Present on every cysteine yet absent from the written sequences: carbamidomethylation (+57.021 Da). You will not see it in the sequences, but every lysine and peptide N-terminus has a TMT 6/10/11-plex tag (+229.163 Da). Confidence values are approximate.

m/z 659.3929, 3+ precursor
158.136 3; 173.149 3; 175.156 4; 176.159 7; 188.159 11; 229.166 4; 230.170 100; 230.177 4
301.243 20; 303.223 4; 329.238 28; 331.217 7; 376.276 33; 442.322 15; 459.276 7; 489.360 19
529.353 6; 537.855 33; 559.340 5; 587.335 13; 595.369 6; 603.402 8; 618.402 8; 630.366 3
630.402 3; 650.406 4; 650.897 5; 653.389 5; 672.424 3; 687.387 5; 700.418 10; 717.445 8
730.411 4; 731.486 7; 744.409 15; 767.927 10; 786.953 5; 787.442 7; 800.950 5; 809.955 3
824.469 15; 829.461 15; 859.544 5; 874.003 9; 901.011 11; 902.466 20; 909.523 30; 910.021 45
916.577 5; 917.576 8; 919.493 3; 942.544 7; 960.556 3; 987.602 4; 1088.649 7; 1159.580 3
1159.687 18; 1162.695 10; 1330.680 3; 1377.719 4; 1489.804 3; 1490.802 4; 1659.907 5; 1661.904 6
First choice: VLSEEDKNNIK
ID confidence: almost certain
Molecular formula: C78[13C]12H153N18[15N]3O27; Precursor mass error: +0.5 ppm; Bond coverage: 9 of 10; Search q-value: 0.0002; Organism: Rattus norvegicus; Residues the ladder does not order: none
Annotated peaks: 230.170 (tag ion) | 301.243 (a1) | 329.238 (b1) | 376.276 (y1) | 442.322 (b2) | 489.360 (y2) | 529.353 (b3) | 537.855 (y5²⁺) | 595.369 (y6²⁺) | 603.402 (y3) | 630.366 (b7²⁺) | 653.389 (precursor-H2O³⁺) | 687.387 (b8²⁺) | 700.418 (y4-NH3) | 717.445 (y4) | 744.409 (b9²⁺) | 767.927 (y9²⁺) | 787.442 (b5) | 800.950 (b10²⁺) | 824.469 (y10²⁺) | 902.466 (b6)
Likely interfering peptide: TQQLELK (2+), giving 459.276 (b2) | 587.335 (b3) | 618.402 (y3) | 731.486 (y4) | 829.461 (b5) | 859.544 (y5) | 942.544 (b6) | 987.602 (y6)

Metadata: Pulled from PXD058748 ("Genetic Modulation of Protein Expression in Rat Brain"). The material is from Rattus norvegicus. Experimental condition: material: whole brain. The sample was digested using trypsin. Data were collected with HCD fragmentation on Orbitrap Fusion.